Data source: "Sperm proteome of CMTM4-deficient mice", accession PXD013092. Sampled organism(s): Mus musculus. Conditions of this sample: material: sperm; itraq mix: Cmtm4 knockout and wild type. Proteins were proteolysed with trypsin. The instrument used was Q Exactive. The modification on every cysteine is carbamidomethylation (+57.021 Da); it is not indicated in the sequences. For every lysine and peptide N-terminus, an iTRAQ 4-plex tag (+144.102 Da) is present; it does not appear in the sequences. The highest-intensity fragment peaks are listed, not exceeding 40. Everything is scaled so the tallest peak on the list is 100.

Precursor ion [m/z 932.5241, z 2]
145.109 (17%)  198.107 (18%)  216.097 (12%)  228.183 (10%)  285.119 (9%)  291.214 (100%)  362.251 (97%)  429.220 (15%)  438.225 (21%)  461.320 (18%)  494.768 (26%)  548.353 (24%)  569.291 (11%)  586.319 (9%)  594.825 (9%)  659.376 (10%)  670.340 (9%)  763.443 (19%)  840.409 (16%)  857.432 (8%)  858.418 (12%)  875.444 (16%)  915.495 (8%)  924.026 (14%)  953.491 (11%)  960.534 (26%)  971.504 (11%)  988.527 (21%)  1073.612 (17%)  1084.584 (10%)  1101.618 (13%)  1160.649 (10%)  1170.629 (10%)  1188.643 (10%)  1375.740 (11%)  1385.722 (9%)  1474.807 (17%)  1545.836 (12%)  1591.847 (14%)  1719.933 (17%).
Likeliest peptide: RGNNTTSLLSQSVAK
Estimated probability: 99%
PTMs: only the fixed ones; Monoisotopic mass: 1863.0418 Da; Bond coverage: 9 of 14; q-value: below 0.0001; Neutral mass: 1863.034 Da
Peak annotations: y1+ 291.214 | y2+ 362.251 | y3+ 461.320 | y4+ 548.353 | y6+ 763.443 | b4+ 586.319 | b7+ 875.444 | b7++ 438.225 | b8+ 988.527 | b8++ 494.768 | b9+ 1101.618 | b10+ 1188.643 | b10++ 594.825 | y14-H2O+ 1545.836 | b4-NH3+ 569.291 | b5-NH3+ 670.340 | b7-H2O+ 857.432 | b7-NH3+ 858.418 | b7-H2O++ 429.220 | b8-NH3+ 971.504 | b9-NH3+ 1084.584 | b10-H2O+ 1170.629 | b12-H2O+ 1385.722 | a8+ 960.534 | a9+ 1073.612 | a10+ 1160.649 | int(NT) 216.097 | cleaved tag 145.109